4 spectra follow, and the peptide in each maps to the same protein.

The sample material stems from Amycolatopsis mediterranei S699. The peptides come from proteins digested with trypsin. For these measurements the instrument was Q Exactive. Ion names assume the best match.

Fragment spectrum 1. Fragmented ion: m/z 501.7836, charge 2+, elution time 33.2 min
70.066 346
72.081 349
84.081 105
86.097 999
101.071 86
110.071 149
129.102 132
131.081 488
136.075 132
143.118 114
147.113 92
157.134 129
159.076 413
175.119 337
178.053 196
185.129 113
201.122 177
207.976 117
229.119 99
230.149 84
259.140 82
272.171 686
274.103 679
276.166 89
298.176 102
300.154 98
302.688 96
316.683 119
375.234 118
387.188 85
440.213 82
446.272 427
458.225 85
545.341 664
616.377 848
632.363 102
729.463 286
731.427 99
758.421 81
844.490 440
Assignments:
ion	m/z
y1	175.119
y2	276.166
y3	375.234
y4	446.272
y5	545.341
y6	616.377
y7	729.463
y8	844.490
b2	159.076
b3	274.103
b4	387.188
b5	458.225
y2-NH3	259.140
b5-H2O	440.213
a2	131.081
LA-CO internal	157.134
LA internal	185.129
VT internal	201.122
DL internal	229.119
ADL internal	300.154
immonium V	72.081
immonium L/I	86.097
Proposed sequence: SADLAVAVTR (prob. 99%)

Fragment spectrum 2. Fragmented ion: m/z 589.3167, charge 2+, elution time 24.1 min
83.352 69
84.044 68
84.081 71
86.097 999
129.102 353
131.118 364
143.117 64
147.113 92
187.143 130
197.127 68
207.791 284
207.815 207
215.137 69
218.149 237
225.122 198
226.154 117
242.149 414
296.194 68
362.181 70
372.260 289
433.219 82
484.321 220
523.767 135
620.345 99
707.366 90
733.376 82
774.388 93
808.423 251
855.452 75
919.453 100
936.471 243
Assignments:
ion	m/z
y1	147.113
y2	218.149
y6	620.345
y7	707.366
y8	808.423
y9	936.471
b2	242.149
y1-H2O	129.102
y9-NH3	919.453
y10-H2O 2+	523.767
b2-NH3	225.122
immonium Q-NH3	84.044
immonium K-NH3	84.081
immonium L/I	86.097
Proposed sequence: IQQTSGM[Oxidation]VVAK (prob. 99%)

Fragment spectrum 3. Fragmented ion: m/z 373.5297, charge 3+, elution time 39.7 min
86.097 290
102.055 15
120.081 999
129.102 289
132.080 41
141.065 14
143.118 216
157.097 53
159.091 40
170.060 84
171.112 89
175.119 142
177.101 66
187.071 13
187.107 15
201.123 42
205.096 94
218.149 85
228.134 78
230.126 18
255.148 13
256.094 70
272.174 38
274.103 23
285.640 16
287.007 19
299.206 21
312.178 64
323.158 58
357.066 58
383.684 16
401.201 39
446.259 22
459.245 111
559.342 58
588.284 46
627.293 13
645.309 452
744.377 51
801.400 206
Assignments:
ion	m/z
y1	175.119
y2	312.178
y3	459.245
y3 2+	230.126
y4	588.284
y5	645.309
y5 2+	323.158
y6	744.377
y7	801.400
y7 2+	401.201
b2	205.096
y4-H2O 2+	285.640
y5-H2O	627.293
a2	177.101
GV-CO internal	129.102
GL-CO internal	143.118
GV internal	157.097
GL internal	171.112
GE internal	187.071
GLG internal	228.134
immonium L/I	86.097
immonium E	102.055
immonium F	120.081
Proposed sequence: FGLGVGEFHR (prob. 99%)

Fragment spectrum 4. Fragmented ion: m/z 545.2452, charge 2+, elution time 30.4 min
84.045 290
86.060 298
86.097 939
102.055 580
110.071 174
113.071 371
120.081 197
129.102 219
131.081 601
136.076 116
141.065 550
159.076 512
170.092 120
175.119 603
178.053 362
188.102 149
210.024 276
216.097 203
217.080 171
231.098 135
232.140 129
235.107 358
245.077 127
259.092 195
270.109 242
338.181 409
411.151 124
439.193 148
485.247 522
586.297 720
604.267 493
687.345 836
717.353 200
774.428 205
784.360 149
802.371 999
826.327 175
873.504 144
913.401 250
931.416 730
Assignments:
ion	m/z
y1	175.119
y2	338.181
y3	485.247
y4	586.297
y5	687.345
y6	802.371
y7	931.416
b2	159.076
y6-H2O	784.360
y7-H2O	913.401
b2-H2O	141.065
b3-H2O	270.109
a2	131.081
DT internal	217.080
TE internal	231.098
ED internal	245.077
immonium E-H2O	84.045
immonium E	102.055
immonium F	120.081
immonium Y	136.076
Proposed sequence: GTEDTTFYR (prob. 99%)

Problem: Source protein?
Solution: Maltooligosyl trehalose synthase (RAM_13175, A0A9R0NV42).

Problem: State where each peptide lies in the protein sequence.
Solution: IQQTSGMVVAK (410-420), GTEDTTFYR (421-429), FGLGVGEFHR (446-455), SADLAVAVTR (696-705).

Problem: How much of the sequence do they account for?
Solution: 40/758 residues (5%).